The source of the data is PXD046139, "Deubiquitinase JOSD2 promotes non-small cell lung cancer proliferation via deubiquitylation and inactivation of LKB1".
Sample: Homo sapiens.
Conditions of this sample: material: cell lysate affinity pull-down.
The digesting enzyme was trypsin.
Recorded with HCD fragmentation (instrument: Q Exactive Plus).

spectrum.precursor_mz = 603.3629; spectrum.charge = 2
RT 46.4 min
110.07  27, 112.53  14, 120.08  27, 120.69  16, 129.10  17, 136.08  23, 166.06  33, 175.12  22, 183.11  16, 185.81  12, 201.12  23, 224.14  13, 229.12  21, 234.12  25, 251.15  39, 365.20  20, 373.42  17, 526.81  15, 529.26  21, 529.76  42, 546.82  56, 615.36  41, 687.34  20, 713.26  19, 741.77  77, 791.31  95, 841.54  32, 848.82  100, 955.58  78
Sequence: IHNLIPVMLR
Confidence: secure, 99%
Explained intensity: 33%
Bond coverage: 5 of 9
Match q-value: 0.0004
Protein's organism: Homo sapiens
Observed mass: 1204.711 Da
Order not fixed by the main ion series: P6-L9
Peaks accounted for: 175.12 is y1, 615.36 is y5, 841.54 is y7, 955.58 is y8, 546.82 is y9²⁺, 251.15 is b2, 365.20 is b3, 110.07 is immonium H